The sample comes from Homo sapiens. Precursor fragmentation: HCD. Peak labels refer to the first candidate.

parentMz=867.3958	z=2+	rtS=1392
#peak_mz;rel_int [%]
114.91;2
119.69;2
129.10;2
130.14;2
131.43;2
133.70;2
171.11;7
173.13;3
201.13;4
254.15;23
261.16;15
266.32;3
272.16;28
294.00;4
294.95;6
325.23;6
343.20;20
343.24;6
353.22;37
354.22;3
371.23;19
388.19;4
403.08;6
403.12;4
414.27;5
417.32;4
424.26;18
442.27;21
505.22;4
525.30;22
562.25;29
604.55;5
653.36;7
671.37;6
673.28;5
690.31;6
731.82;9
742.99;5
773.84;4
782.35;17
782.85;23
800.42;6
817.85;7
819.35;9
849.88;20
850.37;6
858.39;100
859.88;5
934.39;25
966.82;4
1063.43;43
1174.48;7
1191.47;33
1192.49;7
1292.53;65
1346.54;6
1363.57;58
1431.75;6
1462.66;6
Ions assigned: 858.39 -> parent-H2O^2, 1292.53 -> y11, 1363.57 -> y12, 1063.43 -> y9, 353.22 -> b4-H2O, 1191.47 -> y10, 562.25 -> y5, 272.16 -> b3, 934.39 -> y8, 254.15 -> b3-H2O, 782.85 -> y14^2 isotope, 525.30 -> b6-H2O, 442.27 -> b5, 343.20 -> internal-ATVA, 371.23 -> b4, 424.26 -> b5-H2O, 782.35 -> y14^2, 261.16 -> y2, 819.35 -> y7, 731.82 -> y13^2, 817.85 -> y15^2, 171.11 -> b2, 653.36 -> b7-H2O, 1346.54 -> y12-NH3, 800.42 -> b8, 690.31 -> y6, 343.24 -> a4, 671.37 -> b7, 673.28 -> y6-NH3, 414.27 -> a5, 505.22 -> y4, 201.13 -> internal-TV, 773.84 -> y14-NH3^2, 173.13 -> internal-TV-CO, 129.10 -> y1-H2O
Likeliest peptide: VATVATQEDEQGDENK
Confidence: 99%
Elemental formula: C69H112N20O32
Cleavages seen: 13 of 15
Organism: Homo sapiens
Observed mass: 1732.777 Da
Order not fixed by the main ion series: D13-E14, N15-K16